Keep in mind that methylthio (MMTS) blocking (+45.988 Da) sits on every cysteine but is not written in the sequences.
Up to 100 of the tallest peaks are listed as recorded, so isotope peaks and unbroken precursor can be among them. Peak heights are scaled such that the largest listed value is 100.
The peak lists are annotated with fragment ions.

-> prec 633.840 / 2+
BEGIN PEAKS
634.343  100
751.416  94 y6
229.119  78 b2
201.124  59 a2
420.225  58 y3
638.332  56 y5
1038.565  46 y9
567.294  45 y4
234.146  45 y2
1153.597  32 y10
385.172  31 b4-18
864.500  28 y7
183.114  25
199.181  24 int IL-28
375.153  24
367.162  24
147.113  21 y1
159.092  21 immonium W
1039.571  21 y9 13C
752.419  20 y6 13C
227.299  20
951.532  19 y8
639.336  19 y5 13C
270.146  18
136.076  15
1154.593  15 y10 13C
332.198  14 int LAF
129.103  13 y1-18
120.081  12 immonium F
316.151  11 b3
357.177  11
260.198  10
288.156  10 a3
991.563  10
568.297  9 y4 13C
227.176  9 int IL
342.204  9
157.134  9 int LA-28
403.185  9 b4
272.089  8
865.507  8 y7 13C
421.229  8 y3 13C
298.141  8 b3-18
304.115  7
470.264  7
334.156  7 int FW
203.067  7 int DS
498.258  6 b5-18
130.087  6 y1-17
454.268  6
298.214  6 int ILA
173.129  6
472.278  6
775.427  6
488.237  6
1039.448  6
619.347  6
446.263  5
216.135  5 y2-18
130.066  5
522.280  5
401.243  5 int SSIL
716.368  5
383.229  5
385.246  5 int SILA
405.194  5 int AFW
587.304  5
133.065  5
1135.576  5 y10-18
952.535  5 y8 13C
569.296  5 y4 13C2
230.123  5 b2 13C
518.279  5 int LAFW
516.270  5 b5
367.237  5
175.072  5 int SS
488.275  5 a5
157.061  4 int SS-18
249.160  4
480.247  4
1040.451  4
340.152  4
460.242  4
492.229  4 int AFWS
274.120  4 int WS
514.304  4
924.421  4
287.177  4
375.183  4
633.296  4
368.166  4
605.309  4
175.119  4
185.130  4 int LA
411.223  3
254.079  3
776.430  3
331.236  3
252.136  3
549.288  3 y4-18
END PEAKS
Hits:
- LDSSILAFWSK (0.99)
Mods: none | Elemental formula: C60H91N13O17 | Monoisotopic mass: 1265.6656 Da | Cleavages seen: 10 of 10 | Neutral mass: 1265.665 Da

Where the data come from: Taxonomy: Arabidopsis thaliana. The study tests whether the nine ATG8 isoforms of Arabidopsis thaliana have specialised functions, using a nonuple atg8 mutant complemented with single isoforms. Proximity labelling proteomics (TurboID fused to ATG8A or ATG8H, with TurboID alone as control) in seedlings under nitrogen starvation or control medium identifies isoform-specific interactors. Proteolytic enzyme: trypsin. Instrument = Orbitrap Exploris 480; fragmentation = HCD.